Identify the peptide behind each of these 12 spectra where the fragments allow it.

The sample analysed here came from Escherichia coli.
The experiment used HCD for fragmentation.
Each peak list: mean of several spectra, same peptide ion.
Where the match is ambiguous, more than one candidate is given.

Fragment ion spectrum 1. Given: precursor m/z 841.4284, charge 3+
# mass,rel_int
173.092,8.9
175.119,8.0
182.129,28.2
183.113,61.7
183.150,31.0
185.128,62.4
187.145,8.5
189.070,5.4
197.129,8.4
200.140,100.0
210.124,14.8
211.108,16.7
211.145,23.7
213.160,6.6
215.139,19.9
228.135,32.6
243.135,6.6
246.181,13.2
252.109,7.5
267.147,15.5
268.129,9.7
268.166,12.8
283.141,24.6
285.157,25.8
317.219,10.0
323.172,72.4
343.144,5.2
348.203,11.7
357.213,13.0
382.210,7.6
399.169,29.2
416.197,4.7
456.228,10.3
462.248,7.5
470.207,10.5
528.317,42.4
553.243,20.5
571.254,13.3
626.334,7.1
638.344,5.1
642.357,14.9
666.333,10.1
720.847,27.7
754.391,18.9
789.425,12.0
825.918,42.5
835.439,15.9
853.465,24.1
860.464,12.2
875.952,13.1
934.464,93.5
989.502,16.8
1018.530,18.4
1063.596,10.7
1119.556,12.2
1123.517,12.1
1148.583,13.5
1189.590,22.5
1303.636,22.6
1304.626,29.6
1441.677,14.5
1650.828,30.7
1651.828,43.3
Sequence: QVGMATLAVPIHN(deam)AEEAFNPNAVK
Posterior probability: 99%
Order not fixed by the main ion series: Q1-V2, T6-A8, P10-I11, A14-E15, P20-N21, V23-K24
Fragment matches: 246.181 is y2 | 317.219 is y3 | 528.317 is y5 | 642.357 is y6 | 789.425 is y7 | 860.464 is y8 | 989.502 is y9 | 1189.590 is y11 | 1304.626 is y12 | 1441.677 is y13 | 1651.828 is y15 | 875.952 is y16++ | 1018.530 is y19++ | 1119.556 is y21++ | 228.135 is b2 | 285.157 is b3 | 416.197 is b4 | 210.124 is b2-H2O | 211.108 is b2-NH3 | 267.147 is b3-H2O | 268.129 is b3-NH3 | 399.169 is b4-NH3 | 470.207 is b5-NH3 | 571.254 is b6-NH3 | 754.391 is b8-H2O | 853.465 is b9-H2O | 1063.596 is b11-H2O | 200.140 is a2 | 835.439 is precursor-H2O+++ | 173.092 is internal AT | 183.150 is internal PI-CO | 185.128 is internal LA | 187.145 is internal TL-CO | 189.070 is internal GM | 197.129 is internal VP | 211.145 is internal PI | 215.139 is internal TL | 268.166 is internal AVP | 283.141 is internal PNA | 348.203 is internal PIH | 357.213 is internal ATLA | 382.210 is internal PNAV

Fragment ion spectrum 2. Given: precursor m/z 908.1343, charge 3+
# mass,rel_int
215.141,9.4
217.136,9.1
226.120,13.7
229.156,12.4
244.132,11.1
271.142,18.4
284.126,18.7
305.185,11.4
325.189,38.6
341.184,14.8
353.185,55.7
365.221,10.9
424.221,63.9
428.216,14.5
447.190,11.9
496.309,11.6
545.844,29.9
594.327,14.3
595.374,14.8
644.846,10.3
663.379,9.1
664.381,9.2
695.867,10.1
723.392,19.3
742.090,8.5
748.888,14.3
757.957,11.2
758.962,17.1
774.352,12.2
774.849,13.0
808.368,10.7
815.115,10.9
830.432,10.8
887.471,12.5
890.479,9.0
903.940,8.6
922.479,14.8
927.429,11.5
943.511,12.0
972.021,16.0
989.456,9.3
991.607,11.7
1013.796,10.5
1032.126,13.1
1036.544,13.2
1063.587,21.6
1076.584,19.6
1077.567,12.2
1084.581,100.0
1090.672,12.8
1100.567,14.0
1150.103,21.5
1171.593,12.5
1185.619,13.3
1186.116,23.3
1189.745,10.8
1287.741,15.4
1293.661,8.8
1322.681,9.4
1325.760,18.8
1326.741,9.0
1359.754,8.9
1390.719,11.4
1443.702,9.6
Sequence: Q(pyro)AGIAMPQVAIYHAPDINAFATGARR
Posterior probability: 90%
Order not fixed by the main ion series: Q1-I4, P7-Q8, A10-I11, H13-A14, P15-D16, I17-R26
Fragment matches: 1076.584 is y10 | 644.846 is y12++ | 748.888 is y14++ | 830.432 is y15++ | 922.479 is y17++ | 972.021 is y18++ | 1084.581 is y20++ | 1150.103 is y21++ | 1185.619 is y22++ | 353.185 is b4 | 424.221 is b5 | 1063.587 is b11 | 325.189 is a4 | 284.126 is internal APD | 1186.116 is y22++ isotope

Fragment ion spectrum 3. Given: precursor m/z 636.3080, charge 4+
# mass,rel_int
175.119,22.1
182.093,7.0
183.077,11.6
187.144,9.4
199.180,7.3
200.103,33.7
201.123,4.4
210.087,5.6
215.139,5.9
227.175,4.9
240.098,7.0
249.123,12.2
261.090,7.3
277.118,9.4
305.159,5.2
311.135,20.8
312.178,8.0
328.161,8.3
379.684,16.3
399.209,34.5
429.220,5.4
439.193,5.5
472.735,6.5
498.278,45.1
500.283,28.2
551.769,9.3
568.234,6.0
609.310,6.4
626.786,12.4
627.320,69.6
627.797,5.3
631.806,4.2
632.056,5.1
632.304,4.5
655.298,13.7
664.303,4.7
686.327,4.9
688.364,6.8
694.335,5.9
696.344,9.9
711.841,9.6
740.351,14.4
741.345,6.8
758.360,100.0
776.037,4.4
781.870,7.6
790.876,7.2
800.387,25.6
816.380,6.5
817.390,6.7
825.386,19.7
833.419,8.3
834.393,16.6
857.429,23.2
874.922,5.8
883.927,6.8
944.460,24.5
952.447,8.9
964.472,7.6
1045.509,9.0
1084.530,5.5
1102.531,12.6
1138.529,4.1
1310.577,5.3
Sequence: QAQQELRDWN(deam)GLGTSVMEVSHR
Posterior probability: 99%
Order not fixed by the main ion series: Q1-A2, Q4-W9, N10-G11
Fragment matches: 175.119 is y1 | 312.178 is y2 | 399.209 is y3 | 498.278 is y4 | 627.320 is y5 | 758.360 is y6 | 379.684 is y6++ | 857.429 is y7 | 429.220 is y7++ | 944.460 is y8 | 472.735 is y8++ | 1045.509 is y9 | 1102.531 is y10 | 551.769 is y10++ | 694.335 is y13++ | 200.103 is b2 | 328.161 is b3 | 664.303 is b11++ | 609.310 is y5-H2O | 305.159 is y5-H2O++ | 740.351 is y6-H2O | 1084.530 is y10-H2O | 182.093 is b2-H2O | 183.077 is b2-NH3 | 311.135 is b3-NH3 | 439.193 is b4-NH3 | 568.234 is b5-NH3 | 952.447 is b8-NH3 | 1138.529 is b9-NH3 | 626.786 is b10-H2O++ | 1310.577 is b11-NH3 | 655.298 is b11-H2O++ | 711.841 is b12-H2O++ | 790.876 is b14-H2O++ | 834.393 is b15-H2O++ | 883.927 is b16-H2O++ | 631.806 is precursor-H2O++++ | 632.056 is precursor-NH3++++ | 261.090 is internal ME | 632.304 is precursor-NH3++++ isotope | 741.345 is y6-H2O isotope

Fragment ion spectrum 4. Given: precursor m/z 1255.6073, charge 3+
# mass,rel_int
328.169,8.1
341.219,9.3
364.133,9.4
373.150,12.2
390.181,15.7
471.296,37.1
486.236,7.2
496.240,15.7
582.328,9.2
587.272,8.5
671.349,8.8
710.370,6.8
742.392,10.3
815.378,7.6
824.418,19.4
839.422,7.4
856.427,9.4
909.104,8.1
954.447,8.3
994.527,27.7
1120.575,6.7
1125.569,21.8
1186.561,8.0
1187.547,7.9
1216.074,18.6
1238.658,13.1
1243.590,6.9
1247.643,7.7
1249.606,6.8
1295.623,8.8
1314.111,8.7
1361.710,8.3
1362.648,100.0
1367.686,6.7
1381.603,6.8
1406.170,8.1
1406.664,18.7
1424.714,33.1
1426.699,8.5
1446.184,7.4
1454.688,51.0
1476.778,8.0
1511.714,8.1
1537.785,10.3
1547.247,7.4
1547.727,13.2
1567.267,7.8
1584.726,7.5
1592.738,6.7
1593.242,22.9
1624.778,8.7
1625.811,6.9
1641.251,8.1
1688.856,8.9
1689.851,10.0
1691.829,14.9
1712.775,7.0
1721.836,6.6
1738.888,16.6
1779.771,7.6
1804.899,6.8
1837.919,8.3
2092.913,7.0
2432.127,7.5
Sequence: QNFLQTDASIN(deam)HGN(deam)SGGALVNSLGELMGINTLSFDK
Posterior probability: 55%
Also possible: QN(deam)FLQTDASIN(deam)HGNSGGALVNSLGELMGINTLSFDK 15%; QN(deam)FLQTDASINHGN(deam)SGGALVNSLGELMGINTLSFDK 15%
Fragment matches for the first candidate: 496.240 is y4 | 710.370 is y6 | 824.418 is y7 | 994.527 is y9 | 1125.569 is y10 | 1238.658 is y11 | 1367.686 is y12 | 1424.714 is y13 | 1537.785 is y14 | 1624.778 is y15 | 1738.888 is y16 | 1837.919 is y17 | 390.181 is b3 | 815.378 is b15++ | 1406.664 is y13-H2O | 1721.836 is y16-NH3 | 373.150 is b3-NH3 | 486.236 is b4-NH3 | 1406.170 is b28-NH3++ | 1249.606 is precursor-H2O+++ | 341.219 is internal GALV

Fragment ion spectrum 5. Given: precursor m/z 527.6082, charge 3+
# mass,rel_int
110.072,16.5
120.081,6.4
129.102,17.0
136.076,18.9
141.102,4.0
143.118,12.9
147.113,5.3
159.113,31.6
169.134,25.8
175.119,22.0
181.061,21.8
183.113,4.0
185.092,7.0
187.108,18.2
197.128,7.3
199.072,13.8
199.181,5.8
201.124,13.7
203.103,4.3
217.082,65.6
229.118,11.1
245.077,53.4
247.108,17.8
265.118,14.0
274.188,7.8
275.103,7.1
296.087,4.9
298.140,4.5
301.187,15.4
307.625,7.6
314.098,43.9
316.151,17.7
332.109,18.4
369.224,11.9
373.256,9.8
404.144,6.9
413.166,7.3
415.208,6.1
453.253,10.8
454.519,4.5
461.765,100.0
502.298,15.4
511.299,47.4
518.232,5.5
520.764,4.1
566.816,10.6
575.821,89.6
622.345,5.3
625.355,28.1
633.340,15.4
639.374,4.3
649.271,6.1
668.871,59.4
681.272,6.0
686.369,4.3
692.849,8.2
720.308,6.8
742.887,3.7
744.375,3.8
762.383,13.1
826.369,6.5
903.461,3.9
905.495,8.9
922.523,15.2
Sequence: DESVEVPSVGGRPPR
Posterior probability: 90%
Order not fixed by the main ion series: D1-E2, P7-V9, G10-R12
Fragment matches: 175.119 is y1 | 369.224 is y3 | 639.374 is y6 | 922.523 is y9 | 461.765 is y9++ | 511.299 is y10++ | 575.821 is y11++ | 625.355 is y12++ | 668.871 is y13++ | 245.077 is b2 | 332.109 is b3 | 622.345 is y6-NH3 | 905.495 is y9-NH3 | 453.253 is y9-NH3++ | 502.298 is y10-H2O++ | 566.816 is y11-H2O++ | 314.098 is b3-H2O | 413.166 is b4-H2O | 217.082 is a2 | 159.113 is internal SV-CO | 169.134 is internal VP-CO | 185.092 is internal PS | 187.108 is internal SV | 197.128 is internal VP | 201.124 is internal VE-CO | 229.118 is internal VE | 298.140 is internal ESV-H2O | 316.151 is internal ESV

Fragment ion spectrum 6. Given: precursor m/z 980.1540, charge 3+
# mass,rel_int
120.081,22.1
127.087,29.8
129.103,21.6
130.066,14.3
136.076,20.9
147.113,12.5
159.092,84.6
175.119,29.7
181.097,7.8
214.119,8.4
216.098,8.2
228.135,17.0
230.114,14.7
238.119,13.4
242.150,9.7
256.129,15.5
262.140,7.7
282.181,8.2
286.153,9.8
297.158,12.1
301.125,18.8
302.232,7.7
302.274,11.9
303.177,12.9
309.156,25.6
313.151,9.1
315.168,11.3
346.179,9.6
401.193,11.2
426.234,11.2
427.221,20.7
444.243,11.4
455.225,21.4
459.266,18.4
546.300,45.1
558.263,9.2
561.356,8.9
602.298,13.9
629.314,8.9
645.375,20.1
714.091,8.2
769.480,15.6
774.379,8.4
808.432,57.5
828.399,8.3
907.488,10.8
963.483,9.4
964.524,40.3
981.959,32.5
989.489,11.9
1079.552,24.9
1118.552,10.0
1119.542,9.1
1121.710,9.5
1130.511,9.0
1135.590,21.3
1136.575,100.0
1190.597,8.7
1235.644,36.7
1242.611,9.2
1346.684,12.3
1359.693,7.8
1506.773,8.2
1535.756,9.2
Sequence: QTTIMAQANSTLGAGGW(ox)VGNGVYVSGVQR
Posterior probability: 90%
Order not fixed by the main ion series: Q1-T2, T3-I4, M5-Q7, A8-V18, G19-N20, G26-V27
Fragment matches: 175.119 is y1 | 303.177 is y2 | 459.266 is y4 | 546.300 is y5 | 645.375 is y6 | 808.432 is y7 | 907.488 is y8 | 964.524 is y9 | 1135.590 is y11 | 230.114 is b2 | 444.243 is b4 | 774.379 is b7 | 286.153 is y2-NH3 | 1118.552 is y11-NH3 | 1346.684 is y27-NH3++ | 313.151 is b3-H2O | 426.234 is b4-H2O | 427.221 is b4-NH3 | 558.263 is b5-NH3 | 828.399 is b8-NH3 | 1130.511 is b11-NH3 | 1242.611 is b12-H2O | 228.135 is internal VQ | 242.150 is internal LGA | 346.179 is internal TIM | 136.076 is imm(Y) | 159.092 is imm(W) | 1119.542 is y11-NH3 isotope

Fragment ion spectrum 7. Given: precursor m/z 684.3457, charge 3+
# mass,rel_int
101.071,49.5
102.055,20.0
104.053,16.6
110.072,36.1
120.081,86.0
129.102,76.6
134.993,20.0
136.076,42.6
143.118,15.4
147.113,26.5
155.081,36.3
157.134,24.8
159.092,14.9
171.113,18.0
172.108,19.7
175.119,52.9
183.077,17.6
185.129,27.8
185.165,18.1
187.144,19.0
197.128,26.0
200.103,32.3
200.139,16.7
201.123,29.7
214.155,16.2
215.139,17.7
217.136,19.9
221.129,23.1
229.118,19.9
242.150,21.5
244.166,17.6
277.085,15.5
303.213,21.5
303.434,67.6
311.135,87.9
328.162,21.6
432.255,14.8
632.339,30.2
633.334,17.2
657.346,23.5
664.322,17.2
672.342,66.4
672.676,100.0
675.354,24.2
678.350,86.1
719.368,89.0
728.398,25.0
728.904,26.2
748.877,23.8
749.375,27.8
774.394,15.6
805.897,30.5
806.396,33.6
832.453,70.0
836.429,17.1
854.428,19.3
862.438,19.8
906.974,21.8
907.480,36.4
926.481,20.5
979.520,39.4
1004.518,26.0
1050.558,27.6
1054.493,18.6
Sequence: QAQINGLEM(ox)AFLSAEEKR
Posterior probability: 99%
Order not fixed by the main ion series: Q1-A2, G6-M9, A14-E15
Fragment matches: 175.119 is y1 | 303.213 is y2 | 432.255 is y3 | 632.339 is y5 | 719.368 is y6 | 832.453 is y7 | 979.520 is y8 | 1050.558 is y9 | 748.877 is y13++ | 805.897 is y14++ | 862.438 is y15++ | 200.103 is b2 | 328.162 is b3 | 183.077 is b2-NH3 | 311.135 is b3-NH3 | 836.429 is b8-H2O | 1054.493 is b10-H2O | 101.071 is a1 | 172.108 is a2 | 143.118 is internal GL-CO | 171.113 is internal GL | 201.123 is internal LS | 214.155 is internal QI-CO | 242.150 is internal QI | 277.085 is internal EM(ox) | 102.055 is imm(E) | 104.053 is imm(M) | 120.081 is imm(F) | 633.334 is y5 isotope | 749.375 is y13++ isotope | 806.396 is y14++ isotope

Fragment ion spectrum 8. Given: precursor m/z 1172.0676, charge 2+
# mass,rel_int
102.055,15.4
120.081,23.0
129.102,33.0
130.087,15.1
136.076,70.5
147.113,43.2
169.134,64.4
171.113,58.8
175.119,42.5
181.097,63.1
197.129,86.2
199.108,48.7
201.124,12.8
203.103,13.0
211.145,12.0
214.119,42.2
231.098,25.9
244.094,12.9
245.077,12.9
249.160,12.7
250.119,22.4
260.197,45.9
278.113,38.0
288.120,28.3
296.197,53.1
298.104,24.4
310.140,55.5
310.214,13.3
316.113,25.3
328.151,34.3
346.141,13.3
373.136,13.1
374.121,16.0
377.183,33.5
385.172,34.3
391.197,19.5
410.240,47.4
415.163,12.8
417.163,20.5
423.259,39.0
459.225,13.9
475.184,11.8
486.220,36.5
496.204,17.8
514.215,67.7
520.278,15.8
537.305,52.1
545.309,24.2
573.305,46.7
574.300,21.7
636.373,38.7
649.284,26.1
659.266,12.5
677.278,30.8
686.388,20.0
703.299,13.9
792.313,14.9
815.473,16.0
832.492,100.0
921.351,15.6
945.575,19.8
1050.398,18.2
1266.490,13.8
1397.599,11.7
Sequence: PTEGEYN(deam)EEFSLLPVVN(deam)YLK
Posterior probability: 99%
Order not fixed by the main ion series: P1-T2, F10-N17
Fragment matches: 147.113 is y1 | 260.197 is y2 | 423.259 is y3 | 199.108 is b2 | 328.151 is b3 | 385.172 is b4 | 514.215 is b5 | 677.278 is b6 | 792.313 is b7 | 921.351 is b8 | 1050.398 is b9 | 129.102 is y1-H2O | 130.087 is y1-NH3 | 520.278 is y4-H2O | 181.097 is b2-H2O | 310.140 is b3-H2O | 496.204 is b5-H2O | 659.266 is b6-H2O | 1266.490 is b11-H2O | 171.113 is a2 | 486.220 is a5 | 649.284 is a6 | 288.120 is internal TEG | 296.197 is internal PVV | 298.104 is internal EGE-H2O | 310.214 is internal LPV | 316.113 is internal EGE | 374.121 is internal N(deam)EE | 417.163 is internal TEGE | 102.055 is imm(E) | 120.081 is imm(F) | 136.076 is imm(Y)

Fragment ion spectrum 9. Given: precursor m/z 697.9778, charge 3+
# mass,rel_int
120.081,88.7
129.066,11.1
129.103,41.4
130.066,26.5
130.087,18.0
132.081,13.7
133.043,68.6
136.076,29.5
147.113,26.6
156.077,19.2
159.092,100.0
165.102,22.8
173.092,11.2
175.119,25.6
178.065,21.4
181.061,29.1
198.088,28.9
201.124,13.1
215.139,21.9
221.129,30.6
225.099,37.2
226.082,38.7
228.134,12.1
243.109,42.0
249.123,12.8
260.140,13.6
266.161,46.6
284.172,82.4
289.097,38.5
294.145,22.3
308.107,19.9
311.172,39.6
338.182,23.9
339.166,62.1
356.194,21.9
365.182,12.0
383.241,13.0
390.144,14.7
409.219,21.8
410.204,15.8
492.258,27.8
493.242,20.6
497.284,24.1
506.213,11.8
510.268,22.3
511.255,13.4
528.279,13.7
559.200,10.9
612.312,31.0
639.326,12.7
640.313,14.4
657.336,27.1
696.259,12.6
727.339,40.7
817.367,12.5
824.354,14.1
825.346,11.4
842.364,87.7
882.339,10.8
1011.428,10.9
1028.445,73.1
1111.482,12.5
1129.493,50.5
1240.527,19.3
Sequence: QNLATFC(cam)QTWDDDNVHK
Posterior probability: 99%
Order not fixed by the main ion series: Q1-N2, A4-T5, F6-Q8
Fragment matches: 147.113 is y1 | 284.172 is y2 | 383.241 is y3 | 497.284 is y4 | 612.312 is y5 | 727.339 is y6 | 842.364 is y7 | 1028.445 is y8 | 1129.493 is y9 | 243.109 is b2 | 356.194 is b3 | 528.279 is b5 | 129.103 is y1-H2O | 130.087 is y1-NH3 | 266.161 is y2-H2O | 824.354 is y7-H2O | 825.346 is y7-NH3 | 506.213 is y8-NH3++ | 1111.482 is y9-H2O | 1240.527 is y10-NH3 | 225.099 is b2-H2O | 226.082 is b2-NH3 | 338.182 is b3-H2O | 339.166 is b3-NH3 | 409.219 is b4-H2O | 410.204 is b4-NH3 | 510.268 is b5-H2O | 511.255 is b5-NH3 | 657.336 is b6-H2O | 817.367 is b7-H2O | 173.092 is internal AT | 221.129 is internal TF-CO | 228.134 is internal NL | 249.123 is internal TF | 289.097 is internal C(cam)Q | 308.107 is internal FC(cam) | 390.144 is internal C(cam)QT | 120.081 is imm(F) | 133.043 is imm(C(cam)) | 159.092 is imm(W)

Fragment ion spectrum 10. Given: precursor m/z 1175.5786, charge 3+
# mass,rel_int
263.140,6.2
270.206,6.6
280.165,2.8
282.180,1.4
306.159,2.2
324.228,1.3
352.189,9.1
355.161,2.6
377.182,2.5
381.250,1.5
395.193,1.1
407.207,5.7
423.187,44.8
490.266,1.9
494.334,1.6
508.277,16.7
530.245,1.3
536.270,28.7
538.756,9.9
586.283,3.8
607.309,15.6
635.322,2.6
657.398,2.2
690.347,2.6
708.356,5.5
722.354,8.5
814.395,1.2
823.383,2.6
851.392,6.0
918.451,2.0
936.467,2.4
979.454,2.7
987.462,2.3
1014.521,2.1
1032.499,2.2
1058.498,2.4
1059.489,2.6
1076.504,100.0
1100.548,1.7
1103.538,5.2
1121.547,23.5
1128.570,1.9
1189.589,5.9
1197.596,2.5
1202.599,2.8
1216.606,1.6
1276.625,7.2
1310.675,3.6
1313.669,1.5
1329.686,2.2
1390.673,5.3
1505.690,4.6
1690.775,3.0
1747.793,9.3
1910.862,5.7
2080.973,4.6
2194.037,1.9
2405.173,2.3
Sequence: Q(pyro)PVDIATDLNAPILGLYGGQDNSIPQESVETMR
Posterior probability: 99%
Order not fixed by the main ion series: Q1-D4, N10-A11, P12-I13, G15-L16, G19-Q20, V29-E30, M32-R33
Fragment matches: 306.159 is y2 | 407.207 is y3 | 635.322 is y5 | 722.354 is y6 | 851.392 is y7 | 979.454 is y8 | 1076.504 is y9 | 538.756 is y9++ | 1189.589 is y10 | 1276.625 is y11 | 1390.673 is y12 | 1505.690 is y13 | 1690.775 is y15 | 1747.793 is y16 | 1910.862 is y17 | 2080.973 is y19 | 2194.037 is y20 | 1202.599 is y22++ | 423.187 is b4 | 536.270 is b5 | 607.309 is b6 | 708.356 is b7 | 823.383 is b8 | 936.467 is b9 | 1121.547 is b11 | 1058.498 is y9-H2O | 530.245 is y9-NH3++ | 690.347 is b7-H2O | 918.451 is b9-H2O | 1032.499 is b10-H2O | 1103.538 is b11-H2O | 1313.669 is b13-H2O | 280.165 is a3 | 395.193 is a4 | 508.277 is a5 | 282.180 is internal API | 324.228 is internal PIL | 355.161 is internal PQE | 381.250 is internal PILG | 494.334 is internal PILGL | 657.398 is internal PILGLY | 1059.489 is y9-H2O isotope

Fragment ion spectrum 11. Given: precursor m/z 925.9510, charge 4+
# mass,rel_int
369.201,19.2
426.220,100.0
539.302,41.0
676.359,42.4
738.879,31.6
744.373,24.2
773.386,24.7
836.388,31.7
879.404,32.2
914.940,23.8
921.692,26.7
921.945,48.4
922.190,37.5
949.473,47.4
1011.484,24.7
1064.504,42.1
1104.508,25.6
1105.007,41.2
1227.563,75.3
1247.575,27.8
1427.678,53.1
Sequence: QKEEFKPIHAGEVGMYVC(cam)GITVYDLC(cam)HIGHGR
Posterior probability: 90%
Order not fixed by the main ion series: Q1-V13, G14-V17, C18-I20, T21-V22, H30-R32
Fragment matches: 369.201 is y3 | 426.220 is y4 | 539.302 is y5 | 676.359 is y6 | 836.388 is y7 | 949.473 is y8 | 1064.504 is y9 | 1227.563 is y10 | 1427.678 is y12 | 879.404 is y15++ | 1104.508 is y19++ | 773.386 is b6-NH3 | 738.879 is b13-NH3++ | 921.692 is precursor-NH3++++ | 921.945 is precursor-NH3++++ isotope | 922.190 is precursor-NH3++++ 2nd isotope | 1105.007 is y19++ isotope

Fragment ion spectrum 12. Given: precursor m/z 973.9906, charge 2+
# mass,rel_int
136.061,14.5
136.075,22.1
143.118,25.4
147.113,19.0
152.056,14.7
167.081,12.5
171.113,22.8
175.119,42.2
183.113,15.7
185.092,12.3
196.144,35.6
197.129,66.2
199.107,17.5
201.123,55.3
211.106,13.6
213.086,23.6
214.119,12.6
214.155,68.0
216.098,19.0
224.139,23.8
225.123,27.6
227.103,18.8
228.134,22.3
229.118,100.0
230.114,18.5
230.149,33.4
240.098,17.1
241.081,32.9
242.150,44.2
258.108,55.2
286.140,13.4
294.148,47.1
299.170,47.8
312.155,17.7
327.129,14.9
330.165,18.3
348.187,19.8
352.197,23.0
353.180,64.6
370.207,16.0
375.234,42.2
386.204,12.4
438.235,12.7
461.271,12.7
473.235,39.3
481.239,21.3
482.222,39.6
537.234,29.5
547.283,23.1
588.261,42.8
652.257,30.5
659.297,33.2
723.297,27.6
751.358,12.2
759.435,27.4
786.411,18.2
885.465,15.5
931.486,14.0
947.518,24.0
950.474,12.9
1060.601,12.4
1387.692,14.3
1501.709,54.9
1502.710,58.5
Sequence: QIQEIN(deam)TGILIAN(deam)GADM(ox)K
Posterior probability: 90%
Order not fixed by the main ion series: Q1-I2, E4-I11, G14-D16
Fragment matches: 147.113 is y1 | 294.148 is y2 | 537.234 is y5 | 652.257 is y6 | 723.297 is y7 | 242.150 is b2 | 370.207 is b3 | 230.149 is y2-CH4SO | 473.235 is y5-CH4SO | 588.261 is y6-CH4SO | 659.297 is y7-CH4SO | 885.465 is y9-CH4SO | 224.139 is b2-H2O | 225.123 is b2-NH3 | 352.197 is b3-H2O | 353.180 is b3-NH3 | 481.239 is b4-H2O | 482.222 is b4-NH3 | 214.155 is a2 | 312.155 is internal IN(deam)T-H2O | 330.165 is internal IN(deam)T